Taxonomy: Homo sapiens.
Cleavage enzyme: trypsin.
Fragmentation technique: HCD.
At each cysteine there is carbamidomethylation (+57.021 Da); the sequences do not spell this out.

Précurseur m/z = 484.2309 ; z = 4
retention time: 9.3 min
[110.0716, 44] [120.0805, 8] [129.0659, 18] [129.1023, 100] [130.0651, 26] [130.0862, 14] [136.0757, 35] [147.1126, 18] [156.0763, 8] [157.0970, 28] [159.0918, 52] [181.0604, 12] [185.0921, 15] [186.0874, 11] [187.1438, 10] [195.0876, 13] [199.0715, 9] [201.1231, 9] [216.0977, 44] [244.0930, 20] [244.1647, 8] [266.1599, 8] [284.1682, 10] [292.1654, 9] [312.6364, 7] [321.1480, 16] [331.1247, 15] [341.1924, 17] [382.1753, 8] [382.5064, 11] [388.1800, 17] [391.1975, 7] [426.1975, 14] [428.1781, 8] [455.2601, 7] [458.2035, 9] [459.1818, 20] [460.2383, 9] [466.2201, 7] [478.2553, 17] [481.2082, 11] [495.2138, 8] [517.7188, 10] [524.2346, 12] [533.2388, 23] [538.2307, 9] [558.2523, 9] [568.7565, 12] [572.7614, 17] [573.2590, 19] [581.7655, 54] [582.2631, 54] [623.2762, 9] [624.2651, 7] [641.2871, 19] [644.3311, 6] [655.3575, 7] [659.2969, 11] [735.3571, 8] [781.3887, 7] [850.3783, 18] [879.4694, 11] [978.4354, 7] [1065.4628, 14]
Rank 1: SQN[Deamidated]QVTIPSQDQEHGHK (strong) or SQNQ[Deamidated]VTIPSQDQEHGHK (very weak)
The site of the modification is ambiguous.
PTMs: deamidation on N3
Elemental formula: C79H124N26O31
Mass error: +1.0 ppm
Intensity explained: 66%
Bonds covered: 14 of 16
Protein: Semenogelin-2 (SEMG2, Q02383)
Residues: 446-462
Protein's organism: Homo sapiens
Measured neutral mass: 1932.894 Da
Assignments for the leading candidate:
  110.0716 immonium H
  129.1023 y1-18
  130.0862 y1-17
  147.1126 y1
  157.0970 internal-PS-28
  185.0921 internal-PS
  195.0876 internal-HG
  199.0715 b2-17
  201.1231 internal-VT
  216.0977 b2
  244.0930 internal-QN[Deamidated]
  266.1599 y2-18
  284.1682 y2
  331.1247 b3
  341.1924 y3
  388.1800 y10^3
  428.1781 internal-PSQD
  459.1818 b4
  460.2383 y4-18
  478.2553 y4
  481.2082 y8-17^2
  524.2346 y9-18^2
  533.2388 y9^2
  558.2523 b5
  572.7614 y10-18^2
  573.2590 y10-17^2
  581.7655 y10^2
  582.2631 y10^2+i
  641.2871 b6-18
  659.2969 b6
  735.3571 y6
  850.3783 y7
  978.4354 y8
  1065.4628 y9